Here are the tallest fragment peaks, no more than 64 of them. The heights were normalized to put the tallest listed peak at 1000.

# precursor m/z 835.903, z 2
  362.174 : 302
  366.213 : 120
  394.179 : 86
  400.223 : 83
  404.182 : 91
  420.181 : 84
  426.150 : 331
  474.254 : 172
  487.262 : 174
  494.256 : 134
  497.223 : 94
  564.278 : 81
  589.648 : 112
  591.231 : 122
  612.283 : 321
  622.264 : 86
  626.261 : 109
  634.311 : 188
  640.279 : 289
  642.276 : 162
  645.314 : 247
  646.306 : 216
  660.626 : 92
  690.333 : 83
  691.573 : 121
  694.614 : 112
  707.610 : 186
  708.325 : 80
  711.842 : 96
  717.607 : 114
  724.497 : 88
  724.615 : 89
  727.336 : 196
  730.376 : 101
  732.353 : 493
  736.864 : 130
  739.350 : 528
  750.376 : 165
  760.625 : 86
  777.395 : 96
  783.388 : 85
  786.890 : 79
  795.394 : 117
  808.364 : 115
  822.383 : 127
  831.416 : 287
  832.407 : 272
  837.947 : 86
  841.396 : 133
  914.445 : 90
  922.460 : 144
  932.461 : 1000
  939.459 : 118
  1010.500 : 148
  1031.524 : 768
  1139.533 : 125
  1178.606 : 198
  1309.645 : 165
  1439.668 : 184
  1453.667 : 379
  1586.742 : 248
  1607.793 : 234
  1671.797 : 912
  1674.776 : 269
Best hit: TLM(ox)MFVTVSGNPTEK
Confidence: very high
Modifications: oxidation on M3
Chemical formula: C72H119N17O24S2
Matched intensity: 46%
Protein match: LRP chaperone MESD (MESD, Q3T0U1)
Organism: Bos taurus
Explained peaks: 932.461: y9; 1031.524: y10; 739.350: b6; 732.353: y7; 426.150: int(M(ox)MF); 612.283: a5; 362.174: b3; 640.279: b5; 831.416: y8; 645.314: y6; 646.306: y12-H2O++; 1178.606: y11; 1439.668: y13-NH3; 474.254: y4; 1309.645: y12; 822.383: b7-H2O; 939.459: b8; 914.445: y9-H2O; 622.264: b5-H2O

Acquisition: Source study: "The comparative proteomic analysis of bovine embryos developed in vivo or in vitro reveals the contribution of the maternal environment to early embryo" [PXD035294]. The analysed material came from Bos taurus. Proteins were cut into peptides with trypsin. Instrument used: timsTOF.